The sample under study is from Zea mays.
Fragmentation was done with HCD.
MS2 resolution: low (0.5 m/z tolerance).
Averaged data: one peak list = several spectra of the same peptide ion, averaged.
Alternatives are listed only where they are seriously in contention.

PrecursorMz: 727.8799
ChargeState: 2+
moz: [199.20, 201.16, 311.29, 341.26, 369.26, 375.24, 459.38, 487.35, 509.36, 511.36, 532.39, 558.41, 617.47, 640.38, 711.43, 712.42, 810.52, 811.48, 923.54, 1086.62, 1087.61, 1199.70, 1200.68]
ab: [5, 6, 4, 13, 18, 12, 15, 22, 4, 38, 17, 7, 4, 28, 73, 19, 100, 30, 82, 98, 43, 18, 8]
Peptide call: ASPLYIVAESYGGK
Estimated confidence: high, 99%
Mods: none; Chemical formula: C67H103N15O21; Calculated mass: 1453.7453 Da; Bonds covered: 7 of 13
Assignments: 341.26 [a4]; 369.26 [b4]; 511.36 [y5]; 532.39 [b5]; 617.47 [a6]; 640.38 [y6]; 711.43 [y7]; 712.42 [y7 M+1]; 810.52 [y8]; 811.48 [y8 M+1]; 923.54 [y9]; 1086.62 [y10]; 1087.61 [y10 M+1]; 1199.70 [y11]; 1200.68 [y11 M+1]